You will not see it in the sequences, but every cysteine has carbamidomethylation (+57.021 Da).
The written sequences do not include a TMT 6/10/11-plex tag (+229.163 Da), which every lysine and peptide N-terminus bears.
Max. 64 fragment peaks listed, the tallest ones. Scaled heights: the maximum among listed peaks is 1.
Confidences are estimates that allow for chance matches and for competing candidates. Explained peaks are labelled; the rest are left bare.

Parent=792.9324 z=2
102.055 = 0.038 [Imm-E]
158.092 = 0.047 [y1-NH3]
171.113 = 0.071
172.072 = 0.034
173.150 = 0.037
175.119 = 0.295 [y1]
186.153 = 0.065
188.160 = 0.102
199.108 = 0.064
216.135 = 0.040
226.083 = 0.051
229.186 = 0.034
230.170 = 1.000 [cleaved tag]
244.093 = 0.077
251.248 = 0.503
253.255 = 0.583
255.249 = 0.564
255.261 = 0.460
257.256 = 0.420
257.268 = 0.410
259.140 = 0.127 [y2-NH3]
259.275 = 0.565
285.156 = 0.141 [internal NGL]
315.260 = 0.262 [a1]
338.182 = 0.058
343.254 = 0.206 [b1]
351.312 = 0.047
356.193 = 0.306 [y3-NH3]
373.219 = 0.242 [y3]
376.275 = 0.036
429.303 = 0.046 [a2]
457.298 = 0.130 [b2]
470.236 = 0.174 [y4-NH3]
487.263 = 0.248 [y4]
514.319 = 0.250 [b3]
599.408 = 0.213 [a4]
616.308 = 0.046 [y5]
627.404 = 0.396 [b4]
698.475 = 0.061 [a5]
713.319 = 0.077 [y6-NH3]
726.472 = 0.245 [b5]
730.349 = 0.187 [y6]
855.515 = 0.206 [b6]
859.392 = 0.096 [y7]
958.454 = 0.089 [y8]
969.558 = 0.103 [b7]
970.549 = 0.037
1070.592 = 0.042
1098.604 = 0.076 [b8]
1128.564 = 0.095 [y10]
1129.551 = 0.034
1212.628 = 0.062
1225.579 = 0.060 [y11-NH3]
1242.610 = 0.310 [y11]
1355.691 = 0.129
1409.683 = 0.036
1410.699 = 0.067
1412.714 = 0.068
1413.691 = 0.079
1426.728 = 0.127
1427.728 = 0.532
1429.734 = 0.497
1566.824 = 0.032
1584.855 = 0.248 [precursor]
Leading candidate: LNGLVENENPTR
Est. probability: 0.99
Competing matches: none close
Modified residues: only the fixed ones; Calculated mass: 1583.8470 Da; Mass error: +2.0 ppm; Explained intensity: 50%; Cleavages seen: 10 of 11; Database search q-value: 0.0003

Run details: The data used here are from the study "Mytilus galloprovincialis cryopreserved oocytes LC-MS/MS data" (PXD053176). organism=Mytilus galloprovincialis. Recorded for this sample: material: oocytes; multiplexed conditions: seawater control, DMSO 1.5 M, ethylene glycol 1.5 M, each cryoprotectant with flash freezing or monitored slow freezing; fraction: 4. Digest: trypsin. MS instrument: LTQ Orbitrap Elite.